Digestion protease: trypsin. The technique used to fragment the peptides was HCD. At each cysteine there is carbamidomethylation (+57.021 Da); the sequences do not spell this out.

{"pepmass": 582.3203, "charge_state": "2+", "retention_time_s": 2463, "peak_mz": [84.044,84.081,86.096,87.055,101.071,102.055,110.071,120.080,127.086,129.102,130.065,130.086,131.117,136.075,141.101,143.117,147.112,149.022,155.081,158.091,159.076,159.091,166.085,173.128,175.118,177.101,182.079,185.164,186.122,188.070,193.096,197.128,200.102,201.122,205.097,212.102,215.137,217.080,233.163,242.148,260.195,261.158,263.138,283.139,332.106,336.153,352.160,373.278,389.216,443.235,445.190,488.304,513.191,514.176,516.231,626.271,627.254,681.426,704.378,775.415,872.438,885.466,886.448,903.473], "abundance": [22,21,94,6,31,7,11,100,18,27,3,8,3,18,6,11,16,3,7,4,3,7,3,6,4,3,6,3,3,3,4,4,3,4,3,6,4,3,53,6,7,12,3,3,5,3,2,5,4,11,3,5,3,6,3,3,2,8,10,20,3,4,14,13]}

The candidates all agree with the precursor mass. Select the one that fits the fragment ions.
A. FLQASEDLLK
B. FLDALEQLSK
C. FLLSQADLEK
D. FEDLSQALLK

FLQASEDLLK, labeled A. Matched ions (b and y): 9 for A, 3 for B, 3 for C and 3 for D.

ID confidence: 99%
What each peak is: 84.044 (Imm-E-H2O) | 84.081 (Imm-K-NH3) | 86.096 (Imm-L/I) | 101.071 (Imm-Q) | 102.055 (Imm-E) | 120.080 (Imm-F) | 129.102 (y1-H2O) | 130.086 (y1-NH3) | 147.112 (y1) | 159.076 (internal AS) | 200.102 (internal QA) | 217.080 (internal SE) | 233.163 (a2) | 242.148 (internal LQ) | 260.195 (y2) | 261.158 (b2) | 332.106 (internal SED) | 373.278 (y3) | 389.216 (b3) | 445.190 (internal SEDL) | 488.304 (y4) | 704.378 (y6) | 775.415 (y7) | 885.466 (y8-H2O) | 886.448 (y8-NH3) | 903.473 (y8)